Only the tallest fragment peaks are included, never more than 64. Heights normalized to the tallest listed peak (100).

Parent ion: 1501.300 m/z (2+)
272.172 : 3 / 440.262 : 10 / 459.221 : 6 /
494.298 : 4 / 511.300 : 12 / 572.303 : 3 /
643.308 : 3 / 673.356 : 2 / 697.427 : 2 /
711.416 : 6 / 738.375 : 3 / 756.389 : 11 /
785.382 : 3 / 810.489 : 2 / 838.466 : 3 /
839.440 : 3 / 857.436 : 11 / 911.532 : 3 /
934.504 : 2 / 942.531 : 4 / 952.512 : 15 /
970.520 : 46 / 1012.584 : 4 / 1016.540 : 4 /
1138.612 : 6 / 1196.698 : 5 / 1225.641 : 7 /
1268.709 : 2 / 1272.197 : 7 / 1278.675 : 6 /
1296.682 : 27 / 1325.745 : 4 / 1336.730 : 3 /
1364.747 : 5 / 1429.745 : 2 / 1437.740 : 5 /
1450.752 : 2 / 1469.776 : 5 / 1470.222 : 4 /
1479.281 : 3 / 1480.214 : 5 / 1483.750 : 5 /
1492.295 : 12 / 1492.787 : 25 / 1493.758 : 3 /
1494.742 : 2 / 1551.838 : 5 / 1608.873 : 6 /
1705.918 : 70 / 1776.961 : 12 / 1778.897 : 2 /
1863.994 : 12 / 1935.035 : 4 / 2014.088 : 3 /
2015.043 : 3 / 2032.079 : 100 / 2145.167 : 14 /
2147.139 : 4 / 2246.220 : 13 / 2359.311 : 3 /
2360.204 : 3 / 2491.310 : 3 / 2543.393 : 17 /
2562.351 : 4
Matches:
  GSEGKPSLTLPASAPGPEEALTTVTVAPAPR | 0.99
Modifications: none | Molecular formula: C131H217N35O45 | Bonds covered: 21 of 30 | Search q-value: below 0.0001 | Neutral mass: 3000.585 Da | Order not shown by the fragments: G1-E3, G4-K5, P6-S7, P17-E18, A20-L21, T25-V26, P28-A29, P30-R31
Interpreted peaks:
y2+ 272.172
y4+ 440.262
b5+ 459.221
y5+ 511.300
b7+ 643.308
y7+ 711.416
b8-H2O+ 738.375
b8+ 756.389
y8+ 810.489
b9-H2O+ 839.440
b9+ 857.436
y9+ 911.532
a10+ 942.531
b10-H2O+ 952.512
b10+ 970.520
y10+ 1012.584
y21++ 1016.540
b12+ 1138.612
y12+ 1196.698
b13+ 1225.641
y26++ 1272.197
b14-H2O+ 1278.675
b14+ 1296.682
y13+ 1325.745
y28++ 1364.747
y14-NH3+ 1437.740
b16+ 1450.752
precursor-H2O++ 1492.295
precursor-NH3++ 1492.787
y15+ 1551.838
y16+ 1608.873
y17+ 1705.918
y18+ 1776.961
y19+ 1863.994
y20+ 1935.035
y21-H2O+ 2014.088
y21-NH3+ 2015.043
y21+ 2032.079
y22+ 2145.167
y23+ 2246.220
y24+ 2359.311
b26+ 2491.310
y26+ 2543.393
b27+ 2562.351

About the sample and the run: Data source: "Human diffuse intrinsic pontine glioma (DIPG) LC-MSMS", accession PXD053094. The material is from Homo sapiens. The sample: material: anti-Flag immunoprecipitate from whole-cell lysate; extract: Flag affinity pull-down, SDS-PAGE gel bands. The digesting enzyme was trypsin. Acquisition details: instrument Q Exactive HF, fragmentation HCD.